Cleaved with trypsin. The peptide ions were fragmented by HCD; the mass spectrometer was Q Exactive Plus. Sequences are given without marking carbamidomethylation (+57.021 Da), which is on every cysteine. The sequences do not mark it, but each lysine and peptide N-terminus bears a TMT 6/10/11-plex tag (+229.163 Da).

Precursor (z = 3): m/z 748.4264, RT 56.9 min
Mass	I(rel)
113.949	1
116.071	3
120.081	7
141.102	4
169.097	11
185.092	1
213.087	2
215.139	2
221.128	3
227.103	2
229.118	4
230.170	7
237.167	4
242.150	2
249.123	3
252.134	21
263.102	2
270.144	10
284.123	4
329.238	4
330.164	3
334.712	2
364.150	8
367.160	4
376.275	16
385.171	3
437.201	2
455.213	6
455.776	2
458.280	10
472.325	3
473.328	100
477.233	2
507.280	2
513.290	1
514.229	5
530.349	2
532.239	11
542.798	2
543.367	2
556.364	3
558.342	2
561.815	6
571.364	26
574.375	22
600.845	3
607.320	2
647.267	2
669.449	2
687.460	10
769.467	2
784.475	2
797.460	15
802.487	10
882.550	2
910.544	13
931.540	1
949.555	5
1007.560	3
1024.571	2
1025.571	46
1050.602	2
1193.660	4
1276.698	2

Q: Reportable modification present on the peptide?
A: The answer is no.

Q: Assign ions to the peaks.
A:
Imm-F 120.081
int. PA-CO 141.102
int. PA 169.097
int. DP-CO 185.092
int. DP 213.087
int. LT 215.139
int. TF-CO 221.128
int. PE 227.103
int. ID 229.118
whole tag 230.170
y2²⁺ 237.167
int. TF 249.123
int. PAT-H2O 252.134
int. FD 263.102
int. PAT 270.144
int. DPA 284.123
b1 329.238
int. DLT 330.164
int. TFD 364.150
y1 376.275
int. DPAT 385.171
int. PEID 455.213
b2 458.280
y2 473.328
int. TFDL 477.233
int. PATFD 532.239
a3 543.367
y3-H2O 556.364
b3 571.364
y3 574.375
y9-H2O²⁺ 600.845
y4-H2O 669.449
y4 687.460
a5 769.467
y5-H2O 784.475
b5 797.460
y5 802.487
a6 882.550
b6 910.544
y6-H2O 931.540
y6 949.555
b7-H2O 1007.560
b7 1025.571
y7 1050.602
b9 1193.660
b10-H2O 1276.698

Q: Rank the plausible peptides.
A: VELPEIDPATFDLTPK 0.99

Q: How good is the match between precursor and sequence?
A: Theoretical m/z = 748.4240, thus error = +3.2 ppm.

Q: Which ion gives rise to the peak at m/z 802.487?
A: Peak at m/z 802.487, assigned y5: the last 5 residues (DLTPK), charge 1+.

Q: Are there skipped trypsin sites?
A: Zero missed sites.

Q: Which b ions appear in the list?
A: b1, b2, b3, b5, b6, b7 and b9.